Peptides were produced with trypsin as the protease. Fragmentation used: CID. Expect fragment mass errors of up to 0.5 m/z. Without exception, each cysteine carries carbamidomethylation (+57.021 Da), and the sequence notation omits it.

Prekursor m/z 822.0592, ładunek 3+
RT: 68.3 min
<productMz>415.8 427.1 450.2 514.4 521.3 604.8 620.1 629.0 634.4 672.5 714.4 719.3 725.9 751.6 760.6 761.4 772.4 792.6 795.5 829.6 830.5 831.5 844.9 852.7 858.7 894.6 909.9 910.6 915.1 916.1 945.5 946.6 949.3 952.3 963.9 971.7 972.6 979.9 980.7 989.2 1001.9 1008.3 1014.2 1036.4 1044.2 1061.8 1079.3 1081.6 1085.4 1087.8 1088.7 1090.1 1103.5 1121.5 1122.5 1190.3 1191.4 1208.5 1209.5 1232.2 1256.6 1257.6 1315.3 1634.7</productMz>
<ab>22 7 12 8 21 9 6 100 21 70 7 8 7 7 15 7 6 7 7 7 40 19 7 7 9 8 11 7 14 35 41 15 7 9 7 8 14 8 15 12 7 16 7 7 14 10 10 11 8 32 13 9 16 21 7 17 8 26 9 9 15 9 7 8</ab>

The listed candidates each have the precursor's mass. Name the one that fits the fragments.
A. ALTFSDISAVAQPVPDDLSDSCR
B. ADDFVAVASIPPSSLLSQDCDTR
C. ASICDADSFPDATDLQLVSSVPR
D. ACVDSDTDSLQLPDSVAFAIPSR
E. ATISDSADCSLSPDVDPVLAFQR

E

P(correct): 99%
Peak labels:
415.8,y7^2
450.2,y3
521.3,y4
604.8,b12^2
620.1,y11-H2O^2
629.0,y11^2
634.4,y5
672.5,y12^2
751.6,b15-H2O^2
760.6,b15^2
772.4,y14^2
830.5,y7
831.5,y7 isotope
852.7,y15^2
909.9,y16^2
916.1,b18^2
945.5,y8
946.6,y8 isotope
972.6,b19^2
989.2,y18^2
1008.3,b20^2 or b10
1081.6,b21^2
1090.1,y20^2
1103.5,b11-H2O
1121.5,b11
1122.5,b11 isotope
1208.5,b12
1209.5,b12 isotope
1256.6,y11
1257.6,y11 isotope
1634.7,b16